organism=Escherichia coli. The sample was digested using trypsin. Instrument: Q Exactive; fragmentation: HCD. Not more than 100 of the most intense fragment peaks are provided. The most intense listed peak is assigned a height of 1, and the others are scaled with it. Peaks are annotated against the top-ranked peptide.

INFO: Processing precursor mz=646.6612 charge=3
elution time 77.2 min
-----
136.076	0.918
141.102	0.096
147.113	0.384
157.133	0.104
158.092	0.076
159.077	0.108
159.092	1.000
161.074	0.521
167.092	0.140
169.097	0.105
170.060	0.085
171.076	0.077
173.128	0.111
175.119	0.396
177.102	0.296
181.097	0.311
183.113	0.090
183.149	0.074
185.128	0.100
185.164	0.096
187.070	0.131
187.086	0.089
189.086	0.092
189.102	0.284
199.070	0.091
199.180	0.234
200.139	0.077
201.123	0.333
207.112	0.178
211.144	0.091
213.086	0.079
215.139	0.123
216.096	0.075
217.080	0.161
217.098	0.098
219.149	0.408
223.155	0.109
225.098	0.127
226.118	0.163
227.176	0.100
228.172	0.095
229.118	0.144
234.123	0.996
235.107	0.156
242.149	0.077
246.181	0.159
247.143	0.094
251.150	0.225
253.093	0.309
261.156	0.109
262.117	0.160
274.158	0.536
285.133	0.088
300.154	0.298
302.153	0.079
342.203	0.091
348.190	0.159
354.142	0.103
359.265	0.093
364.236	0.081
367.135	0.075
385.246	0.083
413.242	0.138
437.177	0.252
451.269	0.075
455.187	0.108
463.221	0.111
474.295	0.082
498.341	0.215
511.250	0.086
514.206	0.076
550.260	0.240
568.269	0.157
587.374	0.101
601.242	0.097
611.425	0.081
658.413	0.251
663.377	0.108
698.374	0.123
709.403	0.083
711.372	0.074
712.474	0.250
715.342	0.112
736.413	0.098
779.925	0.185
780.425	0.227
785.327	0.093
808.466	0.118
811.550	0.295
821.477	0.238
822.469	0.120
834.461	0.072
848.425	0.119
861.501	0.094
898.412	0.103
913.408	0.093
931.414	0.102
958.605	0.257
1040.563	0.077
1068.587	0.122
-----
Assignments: [(147.113, "y1"), (246.181, "y2"), (359.265, "y3"), (474.295, "y4"), (587.374, "y5"), (658.413, "y6"), (821.477, "y7"), (253.093, "b2"), (354.142, "b3"), (455.187, "b4"), (568.269, "b5"), (715.342, "b6"), (931.414, "b8"), (228.172, "y2-H2O"), (437.177, "b4-H2O"), (550.260, "b5-H2O"), (913.408, "b8-H2O"), (225.098, "a2"), (300.154, "ALD internal"), (342.203, "LDL internal"), (348.190, "IFS internal"), (413.242, "ALDL internal"), (463.221, "YALD internal"), (136.076, "Imm-Y"), (159.092, "Imm-W")]
Peptide call: N(deam)HTTIFSEWYALDLVK
Conf.: almost certain
Modifications: deamidation on N1; Elemental formula: C91H132N20O27; Calculated monoisotopic mass: 1936.9571 Da; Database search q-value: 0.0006